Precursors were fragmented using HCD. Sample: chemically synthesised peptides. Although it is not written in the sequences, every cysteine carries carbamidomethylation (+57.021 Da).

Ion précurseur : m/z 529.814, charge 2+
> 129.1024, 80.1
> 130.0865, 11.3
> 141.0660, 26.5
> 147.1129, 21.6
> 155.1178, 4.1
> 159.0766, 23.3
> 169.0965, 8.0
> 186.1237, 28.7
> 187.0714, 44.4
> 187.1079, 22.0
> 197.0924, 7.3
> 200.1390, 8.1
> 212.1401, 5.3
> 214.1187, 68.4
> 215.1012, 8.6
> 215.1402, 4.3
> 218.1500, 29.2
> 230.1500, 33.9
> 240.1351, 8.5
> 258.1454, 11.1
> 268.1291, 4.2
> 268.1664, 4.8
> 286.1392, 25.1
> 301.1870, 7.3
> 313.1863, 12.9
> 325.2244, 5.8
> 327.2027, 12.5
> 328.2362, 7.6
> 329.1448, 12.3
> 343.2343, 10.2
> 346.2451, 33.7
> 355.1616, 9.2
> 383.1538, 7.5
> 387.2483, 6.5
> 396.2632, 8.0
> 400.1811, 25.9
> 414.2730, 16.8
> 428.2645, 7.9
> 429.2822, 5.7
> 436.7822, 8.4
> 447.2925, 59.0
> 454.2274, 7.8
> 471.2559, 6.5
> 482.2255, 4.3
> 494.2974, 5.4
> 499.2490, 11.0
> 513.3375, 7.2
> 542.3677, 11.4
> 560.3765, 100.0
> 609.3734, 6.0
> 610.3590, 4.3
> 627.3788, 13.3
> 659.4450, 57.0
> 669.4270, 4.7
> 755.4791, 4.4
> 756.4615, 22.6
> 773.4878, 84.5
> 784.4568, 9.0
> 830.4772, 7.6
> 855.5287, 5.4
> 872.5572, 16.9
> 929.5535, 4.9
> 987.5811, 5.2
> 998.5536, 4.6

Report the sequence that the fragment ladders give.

Precursor at m/z 529.814 and 2+, hence neutral mass 1057.613 Da.

Take water plus a proton (19.018) as the start and read the y series from the C-terminus:
y1 147.1129: +128.0951 = K
y2 218.1500: +71.0371 = A
y3 346.2451: +128.0951 = K
y4 447.2925: +101.0474 = T
y5 560.3765: +113.0840 = L/I
y6 659.4450: +99.0685 = V
y7 773.4878: +114.0428 = N
y8 872.5572: +99.0694 = V
y9 987.5811: +115.0239 = D
Remaining mass between the last y ion and MH+: 71.04 = A

b series from the N-terminal end, starting value H+ (1.007):
b ion 187.0714: +186.0641 = a gap consistent with W, or A + D, or E + G
b ion 286.1392: +99.0678 = V
b ion 400.1811: +114.0419 = N
b ion 499.2490: +99.0679 = V

Peptide: ADVNVLTKAK | calculated mass: 1057.613 Da. The steps do not tell L from I, so the letters chosen there are not shown by the ladders.

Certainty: 0.99
Peak annotations:
147.11 y1
218.15 y2
346.25 y3
447.29 y4
560.38 y5
659.45 y6
773.49 y7
387.25 y7++
872.56 y8
436.78 y8++
987.58 y9
494.30 y9++
187.07 b2
286.14 b3
400.18 b4
499.25 b5
129.10 y1-H2O
130.09 y1-NH3
200.14 y2-H2O
328.24 y3-H2O
429.28 y4-H2O
542.37 y5-H2O
755.48 y7-H2O
756.46 y7-NH3
855.53 y8-NH3
428.26 y8-NH3++
268.13 b3-H2O
383.15 b4-NH3
482.23 b5-NH3
159.08 a2
258.15 a3
471.26 a5
186.12 int. VN-CO
187.11 int. DV-CO
212.14 int. TK-H2O
214.12 int. VN
215.10 int. DV
215.14 int. LT
230.15 int. TK
301.19 int. TKA
313.19 int. VNV
325.22 int. LTK-H2O
327.20 int. NVL
329.14 int. DVN
343.23 int. LTK
414.27 int. LTKA